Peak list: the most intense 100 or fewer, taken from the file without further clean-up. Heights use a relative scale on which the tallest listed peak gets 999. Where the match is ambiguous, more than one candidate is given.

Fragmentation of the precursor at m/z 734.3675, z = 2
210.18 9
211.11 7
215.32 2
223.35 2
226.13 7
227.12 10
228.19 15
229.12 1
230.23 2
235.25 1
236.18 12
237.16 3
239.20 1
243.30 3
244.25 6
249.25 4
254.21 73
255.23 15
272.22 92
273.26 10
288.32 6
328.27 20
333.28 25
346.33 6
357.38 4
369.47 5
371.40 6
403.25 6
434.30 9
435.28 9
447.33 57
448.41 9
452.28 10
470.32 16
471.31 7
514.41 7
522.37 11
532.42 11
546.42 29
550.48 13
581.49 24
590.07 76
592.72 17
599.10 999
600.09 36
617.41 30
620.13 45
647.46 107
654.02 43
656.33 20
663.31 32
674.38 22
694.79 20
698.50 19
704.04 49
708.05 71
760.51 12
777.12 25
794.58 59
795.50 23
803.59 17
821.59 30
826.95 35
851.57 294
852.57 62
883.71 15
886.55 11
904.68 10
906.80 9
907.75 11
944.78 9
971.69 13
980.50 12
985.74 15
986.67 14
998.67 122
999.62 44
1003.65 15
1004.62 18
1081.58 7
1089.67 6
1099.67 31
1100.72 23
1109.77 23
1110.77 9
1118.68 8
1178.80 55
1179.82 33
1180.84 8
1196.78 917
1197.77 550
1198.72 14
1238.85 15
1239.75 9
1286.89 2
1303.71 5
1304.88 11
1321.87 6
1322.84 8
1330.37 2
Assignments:
b2-H2O	254.21
b2	272.22
y2	333.28
y3	447.33
y3 isotope	448.41
y4	546.42
y10-H2O²⁺	590.07
y10²⁺	599.10
b5	617.41
y5	647.46
y11-H2O²⁺	654.02
b6-H2O	656.33
b6	674.38
y6	794.58
y6 isotope	795.50
b7	821.59
y7	851.57
y7 isotope	852.57
y8	998.67
y8 isotope	999.62
y9	1099.67
y9 isotope	1100.72
y10-H2O	1178.80
y10-H2O isotope	1179.82
y10	1196.78
y10 isotope	1197.77
Candidate peptides: {"(ac)-TQPTFGFTVNWK": 0.80}

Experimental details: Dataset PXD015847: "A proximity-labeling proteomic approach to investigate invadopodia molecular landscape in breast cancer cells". Sample organism: Homo sapiens. Digestion: trypsin. Instrument | LTQ Orbitrap Velos. Fragments were measured at unit resolution, so match them within 0.5 m/z.